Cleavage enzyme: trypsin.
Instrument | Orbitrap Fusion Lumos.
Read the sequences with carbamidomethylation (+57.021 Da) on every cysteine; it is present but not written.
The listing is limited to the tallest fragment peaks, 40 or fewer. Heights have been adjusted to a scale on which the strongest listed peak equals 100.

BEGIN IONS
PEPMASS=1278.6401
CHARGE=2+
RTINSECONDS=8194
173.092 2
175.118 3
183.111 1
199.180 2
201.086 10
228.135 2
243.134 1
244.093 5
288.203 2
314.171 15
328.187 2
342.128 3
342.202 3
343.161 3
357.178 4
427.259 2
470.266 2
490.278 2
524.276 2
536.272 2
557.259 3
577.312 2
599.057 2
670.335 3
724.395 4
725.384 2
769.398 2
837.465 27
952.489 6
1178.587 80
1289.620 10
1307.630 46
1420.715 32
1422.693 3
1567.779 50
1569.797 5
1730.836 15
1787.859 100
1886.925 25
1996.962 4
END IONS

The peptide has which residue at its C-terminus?
Arginine, symbol R.

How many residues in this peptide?
22 residues.

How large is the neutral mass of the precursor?
With 1.00728 as the proton mass, (m/z − 1.00728) × 2 = 2555.266 Da.

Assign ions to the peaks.
175.118 -> y1 +R, 288.203 -> y2 +I, 490.278 -> y4 +AM, 577.312 -> y5 +S, 837.465 -> y7 +LF, 952.489 -> y8 +D, 1178.587 -> y10 +PE, 1307.630 -> y11 +E, 1420.715 -> y12 +I, 1567.779 -> y13 +F, 1730.836 -> y14 +Y, 1787.859 -> y15 +G, 1886.925 -> y16 +V, 201.086 -> b2 +AE, 314.171 -> b3 +L, 427.259 -> b4 +I, 670.335 -> b6 +DQ, 769.398 -> b7 +V, 1289.620 -> y11-H2O, 1996.962 -> y17-H2O, 524.276 -> b5-H2O, 173.092 -> a2, 228.135 -> int(QV), 243.134 -> int(EL), 244.093 -> int(DQ), 342.128 -> int(PED), 342.202 -> int(LID), 343.161 -> int(DQV), 357.178 -> int(IDQ)

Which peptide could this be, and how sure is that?
AELIDQVGYFIEPEDLFSAMIR - 99%

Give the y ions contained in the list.
y1, y2, y4, y5, y7, y8, y10, y11, y12, y13, y14, y15 and y16.

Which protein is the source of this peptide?
site-specific DNA-methyltransferase (adenine-specific) (EIH03_00245, A0AB37XYN4), residues 81 to 102; the same sequence is also encoded elsewhere (other genes: 3).